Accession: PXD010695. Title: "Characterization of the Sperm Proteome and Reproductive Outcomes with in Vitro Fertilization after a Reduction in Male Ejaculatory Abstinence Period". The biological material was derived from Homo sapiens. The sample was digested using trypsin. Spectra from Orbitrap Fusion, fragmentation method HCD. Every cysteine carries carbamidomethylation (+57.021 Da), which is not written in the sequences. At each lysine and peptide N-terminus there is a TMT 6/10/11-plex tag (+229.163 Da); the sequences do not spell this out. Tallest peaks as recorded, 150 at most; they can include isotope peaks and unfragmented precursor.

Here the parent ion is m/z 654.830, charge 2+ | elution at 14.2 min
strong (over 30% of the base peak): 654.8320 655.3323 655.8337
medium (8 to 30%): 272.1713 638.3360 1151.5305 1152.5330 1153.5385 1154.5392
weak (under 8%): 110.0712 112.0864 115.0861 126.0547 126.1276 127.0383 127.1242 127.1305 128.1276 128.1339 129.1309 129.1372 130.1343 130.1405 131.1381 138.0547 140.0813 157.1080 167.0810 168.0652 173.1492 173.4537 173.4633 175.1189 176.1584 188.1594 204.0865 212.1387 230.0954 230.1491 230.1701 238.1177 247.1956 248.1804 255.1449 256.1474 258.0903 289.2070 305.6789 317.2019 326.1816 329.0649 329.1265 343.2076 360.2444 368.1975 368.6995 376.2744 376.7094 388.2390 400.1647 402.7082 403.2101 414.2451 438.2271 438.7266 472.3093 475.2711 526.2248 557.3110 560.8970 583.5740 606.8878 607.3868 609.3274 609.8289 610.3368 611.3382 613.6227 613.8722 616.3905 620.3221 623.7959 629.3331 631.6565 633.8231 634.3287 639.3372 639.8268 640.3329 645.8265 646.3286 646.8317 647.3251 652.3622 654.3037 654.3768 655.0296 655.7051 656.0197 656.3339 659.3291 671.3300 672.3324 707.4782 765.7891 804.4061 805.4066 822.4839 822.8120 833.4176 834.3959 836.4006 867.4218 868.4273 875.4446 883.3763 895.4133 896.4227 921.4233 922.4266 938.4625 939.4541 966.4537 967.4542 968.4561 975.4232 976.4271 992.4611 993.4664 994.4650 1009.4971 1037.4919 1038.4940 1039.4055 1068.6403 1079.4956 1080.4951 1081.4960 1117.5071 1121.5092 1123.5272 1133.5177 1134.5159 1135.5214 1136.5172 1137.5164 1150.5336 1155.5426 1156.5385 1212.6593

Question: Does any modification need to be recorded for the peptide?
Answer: Nope.

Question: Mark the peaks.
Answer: precursor^2 at 654.8320 | precursor^2 13C at 655.3323 | precursor^2 13C2 at 655.8337 | b4 at 638.3360 | y2 at 272.1713 | reporter at 128.1339 | cleaved tag at 230.1701 | y2-17 at 255.1449 | reporter at 127.1242 | reporter at 131.1381 | reporter at 129.1309 | reporter at 128.1276 | reporter at 126.1276 | b8 at 1037.4919 | reporter at 130.1405 | reporter at 127.1305 | reporter at 129.1372 | y6 at 671.3300 | y9 at 992.4611 | b7 at 966.4537 | b3 at 475.2711 | b8 13C at 1038.4940 | reporter at 130.1343 | y8 at 921.4233 | y1 at 175.1189 | b4 13C at 639.3372 | b1 at 317.2019 | precursor^2 13C3 at 656.3339 | precursor-18^2 at 645.8265 | a4 at 610.3368 | b2 at 388.2390 | b6 at 895.4133 | y9 13C at 993.4664 | precursor-18^2 13C at 646.3286 | y6 13C at 672.3324 | internal PCAA at 400.1647 | a7 at 938.4625 | y7 at 834.3959 | b7 13C at 967.4542 | b4-18 at 620.3221 | internal PCA at 329.1265 | precursor-18^2 13C2 at 646.8317 | b6 13C at 896.4227 | a2 at 360.2444 | y2-17 13C at 256.1474 | y9 13C2 at 994.4650 | y3 at 343.2076 | a1 at 289.2070 | y8 13C at 922.4266 | y3-17 at 326.1816 | immonium R-17 at 112.0864 | y4 at 414.2451 | a8 at 1009.4971 | b7 13C2 at 968.4561 | a6 at 867.4218 | a4 13C at 611.3382 | y1-18 at 157.1080

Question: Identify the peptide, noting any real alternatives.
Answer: SASYPCAAPR, probability 0.99

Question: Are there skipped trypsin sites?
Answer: Count: 0.